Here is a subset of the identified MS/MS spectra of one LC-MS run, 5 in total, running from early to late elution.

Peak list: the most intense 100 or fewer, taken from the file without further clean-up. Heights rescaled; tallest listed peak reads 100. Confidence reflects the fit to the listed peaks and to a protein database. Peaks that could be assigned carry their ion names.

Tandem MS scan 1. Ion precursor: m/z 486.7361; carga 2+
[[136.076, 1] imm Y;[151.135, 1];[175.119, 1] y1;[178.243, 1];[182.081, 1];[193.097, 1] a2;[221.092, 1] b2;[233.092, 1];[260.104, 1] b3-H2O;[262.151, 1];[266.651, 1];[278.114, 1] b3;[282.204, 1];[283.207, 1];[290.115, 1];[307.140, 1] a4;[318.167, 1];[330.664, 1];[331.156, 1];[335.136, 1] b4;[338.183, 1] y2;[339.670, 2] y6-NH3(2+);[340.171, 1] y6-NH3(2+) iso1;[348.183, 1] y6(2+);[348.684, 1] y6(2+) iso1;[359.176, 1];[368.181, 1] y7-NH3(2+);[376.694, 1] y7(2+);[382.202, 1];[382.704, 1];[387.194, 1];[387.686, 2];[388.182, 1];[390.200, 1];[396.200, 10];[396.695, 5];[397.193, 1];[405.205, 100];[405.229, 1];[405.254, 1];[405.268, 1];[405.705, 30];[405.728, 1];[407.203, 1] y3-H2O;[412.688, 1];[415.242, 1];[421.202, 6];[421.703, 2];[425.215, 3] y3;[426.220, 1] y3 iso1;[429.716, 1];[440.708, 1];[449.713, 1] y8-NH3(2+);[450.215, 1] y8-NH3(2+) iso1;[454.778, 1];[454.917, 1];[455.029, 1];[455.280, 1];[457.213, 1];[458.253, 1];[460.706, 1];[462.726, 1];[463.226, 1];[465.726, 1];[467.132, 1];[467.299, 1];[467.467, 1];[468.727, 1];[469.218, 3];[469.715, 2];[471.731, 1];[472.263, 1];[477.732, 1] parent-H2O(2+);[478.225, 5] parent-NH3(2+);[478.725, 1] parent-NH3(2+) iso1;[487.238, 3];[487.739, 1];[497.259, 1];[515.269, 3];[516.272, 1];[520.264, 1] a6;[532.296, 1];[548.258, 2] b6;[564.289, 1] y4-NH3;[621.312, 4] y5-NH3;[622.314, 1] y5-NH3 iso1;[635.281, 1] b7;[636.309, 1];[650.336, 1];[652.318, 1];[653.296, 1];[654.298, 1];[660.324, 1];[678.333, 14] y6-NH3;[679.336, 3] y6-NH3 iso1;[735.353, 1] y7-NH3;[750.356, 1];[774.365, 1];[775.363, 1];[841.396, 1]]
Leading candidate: GYGGGRSYR 0.90
PTMs: none; Elemental formula: C41H61N15O13; Mass error: +0.3 ppm; Matched intensity: 20%; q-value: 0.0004; Residues the ladder does not order: G1-Y2, G5-R6

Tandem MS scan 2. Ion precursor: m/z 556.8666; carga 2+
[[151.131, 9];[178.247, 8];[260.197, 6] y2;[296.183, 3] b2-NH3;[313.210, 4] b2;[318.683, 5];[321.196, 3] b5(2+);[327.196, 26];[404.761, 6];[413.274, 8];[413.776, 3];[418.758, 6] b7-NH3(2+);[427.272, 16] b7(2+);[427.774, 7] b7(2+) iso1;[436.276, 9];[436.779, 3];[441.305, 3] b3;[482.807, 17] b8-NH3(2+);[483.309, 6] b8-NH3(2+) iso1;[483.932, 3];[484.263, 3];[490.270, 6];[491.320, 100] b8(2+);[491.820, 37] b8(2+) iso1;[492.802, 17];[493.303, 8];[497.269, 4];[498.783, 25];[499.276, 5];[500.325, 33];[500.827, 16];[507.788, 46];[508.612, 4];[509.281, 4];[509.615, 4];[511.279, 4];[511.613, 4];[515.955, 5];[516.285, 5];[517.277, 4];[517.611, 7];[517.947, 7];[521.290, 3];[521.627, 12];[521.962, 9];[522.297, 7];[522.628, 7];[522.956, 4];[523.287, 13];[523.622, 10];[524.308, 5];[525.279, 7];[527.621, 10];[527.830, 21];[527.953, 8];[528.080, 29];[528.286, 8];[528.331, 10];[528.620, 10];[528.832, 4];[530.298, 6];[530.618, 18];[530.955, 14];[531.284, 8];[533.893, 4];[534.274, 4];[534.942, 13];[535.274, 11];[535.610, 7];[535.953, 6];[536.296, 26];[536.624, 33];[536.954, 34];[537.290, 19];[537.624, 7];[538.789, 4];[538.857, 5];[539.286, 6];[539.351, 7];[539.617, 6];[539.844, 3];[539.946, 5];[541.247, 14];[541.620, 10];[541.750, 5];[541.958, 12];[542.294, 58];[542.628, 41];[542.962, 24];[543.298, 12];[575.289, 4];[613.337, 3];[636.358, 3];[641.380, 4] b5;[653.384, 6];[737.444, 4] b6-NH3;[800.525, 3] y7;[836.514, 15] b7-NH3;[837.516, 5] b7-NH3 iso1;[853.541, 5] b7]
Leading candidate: RRKAELVKL 0.99
PTMs: none; Elemental formula: C49H93N17O12; Mass error: -0.3 ppm; Matched intensity: 21%; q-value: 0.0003; Residues the ladder does not order: A4-E5, L6-V7

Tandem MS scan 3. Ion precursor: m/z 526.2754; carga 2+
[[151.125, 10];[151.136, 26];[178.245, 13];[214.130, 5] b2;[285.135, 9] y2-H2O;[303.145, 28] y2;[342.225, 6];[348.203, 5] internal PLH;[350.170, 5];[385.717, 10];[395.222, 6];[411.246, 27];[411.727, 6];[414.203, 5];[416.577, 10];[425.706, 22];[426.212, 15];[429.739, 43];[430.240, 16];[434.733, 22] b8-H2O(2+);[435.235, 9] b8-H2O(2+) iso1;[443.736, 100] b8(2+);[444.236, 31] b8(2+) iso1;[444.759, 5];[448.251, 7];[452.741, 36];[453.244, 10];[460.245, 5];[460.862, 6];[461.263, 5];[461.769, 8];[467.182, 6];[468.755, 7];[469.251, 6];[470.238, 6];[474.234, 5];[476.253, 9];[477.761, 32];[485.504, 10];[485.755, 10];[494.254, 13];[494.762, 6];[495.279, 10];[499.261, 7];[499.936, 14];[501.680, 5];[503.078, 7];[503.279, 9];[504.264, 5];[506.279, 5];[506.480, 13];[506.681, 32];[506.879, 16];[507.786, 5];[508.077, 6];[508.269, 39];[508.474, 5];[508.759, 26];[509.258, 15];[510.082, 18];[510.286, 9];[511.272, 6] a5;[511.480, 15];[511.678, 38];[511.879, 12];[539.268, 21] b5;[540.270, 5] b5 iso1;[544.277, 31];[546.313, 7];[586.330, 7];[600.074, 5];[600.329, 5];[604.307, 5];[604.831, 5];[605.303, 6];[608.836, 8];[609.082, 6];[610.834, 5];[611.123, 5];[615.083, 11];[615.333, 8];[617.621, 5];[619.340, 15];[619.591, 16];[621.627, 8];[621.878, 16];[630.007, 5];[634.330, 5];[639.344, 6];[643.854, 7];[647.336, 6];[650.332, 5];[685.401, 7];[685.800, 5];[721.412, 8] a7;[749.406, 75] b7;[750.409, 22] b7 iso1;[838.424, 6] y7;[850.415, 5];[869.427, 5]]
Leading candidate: GRHSTPLHF 0.98
PTMs: none; Elemental formula: C47H70N16O12; Mass error: +0.3 ppm; Matched intensity: 27%; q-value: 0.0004; Residues the ladder does not order: G1-R2, H3-T5, P6-L7

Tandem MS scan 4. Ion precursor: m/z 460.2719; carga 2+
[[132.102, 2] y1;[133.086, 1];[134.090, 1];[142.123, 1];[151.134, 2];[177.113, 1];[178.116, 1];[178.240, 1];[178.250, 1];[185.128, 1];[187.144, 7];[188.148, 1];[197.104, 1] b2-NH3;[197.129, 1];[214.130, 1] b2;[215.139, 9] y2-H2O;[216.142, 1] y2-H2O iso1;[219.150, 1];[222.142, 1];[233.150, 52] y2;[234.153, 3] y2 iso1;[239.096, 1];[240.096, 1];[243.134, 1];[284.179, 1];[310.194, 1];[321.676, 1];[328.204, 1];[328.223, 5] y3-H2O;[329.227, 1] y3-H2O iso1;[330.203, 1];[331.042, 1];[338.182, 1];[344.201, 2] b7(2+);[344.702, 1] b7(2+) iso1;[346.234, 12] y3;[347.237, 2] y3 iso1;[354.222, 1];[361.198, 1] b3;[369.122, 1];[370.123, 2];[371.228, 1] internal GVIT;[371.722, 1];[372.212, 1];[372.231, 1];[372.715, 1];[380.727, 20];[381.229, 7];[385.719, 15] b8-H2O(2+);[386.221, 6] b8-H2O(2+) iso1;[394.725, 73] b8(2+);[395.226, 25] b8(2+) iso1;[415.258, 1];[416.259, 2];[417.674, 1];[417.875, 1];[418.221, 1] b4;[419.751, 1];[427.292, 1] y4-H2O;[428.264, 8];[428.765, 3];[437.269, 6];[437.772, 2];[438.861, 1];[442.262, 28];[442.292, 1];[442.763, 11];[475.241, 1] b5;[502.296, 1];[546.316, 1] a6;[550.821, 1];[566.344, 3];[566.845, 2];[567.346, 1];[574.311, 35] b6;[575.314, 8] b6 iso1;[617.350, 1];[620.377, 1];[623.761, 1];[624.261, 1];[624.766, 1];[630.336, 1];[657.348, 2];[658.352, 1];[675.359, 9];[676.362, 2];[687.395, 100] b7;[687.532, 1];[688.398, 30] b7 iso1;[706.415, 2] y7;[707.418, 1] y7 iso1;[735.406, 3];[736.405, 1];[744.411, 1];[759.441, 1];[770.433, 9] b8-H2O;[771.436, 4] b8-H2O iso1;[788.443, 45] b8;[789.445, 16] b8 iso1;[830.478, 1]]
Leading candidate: GRFGGVITI 0.99
PTMs: none; Elemental formula: C42H70N12O11; Mass error: +0.6 ppm; Matched intensity: 76%; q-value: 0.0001; Residues the ladder does not order: G1-R2

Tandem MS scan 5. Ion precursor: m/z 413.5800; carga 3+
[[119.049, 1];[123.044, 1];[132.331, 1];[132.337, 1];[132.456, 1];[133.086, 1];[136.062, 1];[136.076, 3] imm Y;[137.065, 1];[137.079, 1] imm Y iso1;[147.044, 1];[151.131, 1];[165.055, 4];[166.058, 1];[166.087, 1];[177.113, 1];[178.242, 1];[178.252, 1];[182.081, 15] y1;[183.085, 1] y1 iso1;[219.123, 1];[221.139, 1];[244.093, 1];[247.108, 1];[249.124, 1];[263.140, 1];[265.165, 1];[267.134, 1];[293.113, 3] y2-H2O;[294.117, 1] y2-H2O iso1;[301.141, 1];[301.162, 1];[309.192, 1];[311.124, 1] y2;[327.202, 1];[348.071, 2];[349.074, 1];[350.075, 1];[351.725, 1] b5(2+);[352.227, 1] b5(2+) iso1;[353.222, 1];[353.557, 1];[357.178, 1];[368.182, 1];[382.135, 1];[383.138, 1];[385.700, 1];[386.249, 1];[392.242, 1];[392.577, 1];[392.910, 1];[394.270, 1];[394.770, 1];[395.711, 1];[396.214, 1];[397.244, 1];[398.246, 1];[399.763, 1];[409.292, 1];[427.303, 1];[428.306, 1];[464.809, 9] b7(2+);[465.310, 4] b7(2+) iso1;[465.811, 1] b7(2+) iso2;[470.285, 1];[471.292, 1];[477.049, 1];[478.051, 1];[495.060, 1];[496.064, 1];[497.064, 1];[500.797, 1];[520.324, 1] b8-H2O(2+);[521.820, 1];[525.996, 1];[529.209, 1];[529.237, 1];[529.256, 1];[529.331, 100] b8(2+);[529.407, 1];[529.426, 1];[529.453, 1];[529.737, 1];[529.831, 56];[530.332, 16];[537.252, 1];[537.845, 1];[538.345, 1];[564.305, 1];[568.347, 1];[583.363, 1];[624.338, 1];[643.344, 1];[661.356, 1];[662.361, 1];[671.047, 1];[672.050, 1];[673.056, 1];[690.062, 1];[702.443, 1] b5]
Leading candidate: RRIYLILEY 0.90
PTMs: none; Elemental formula: C59H95N15O14; Mass error: -0.1 ppm; Matched intensity: 56%; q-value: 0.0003; Residues the ladder does not order: R1-L5

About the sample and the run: The sample comes from Homo sapiens. Immunopeptidome study searching for HLA class I ligands derived from upstream open reading frames (uORFs) in malignant and benign tissues to find tumor-associated antigens. This deposit holds only benign CD34-enriched hematopoietic progenitor cells from five donors, each measured in 3 to 5 technical replicate injections. The peptides were not produced by a protease digestion step. Fragment ions were generated by CID.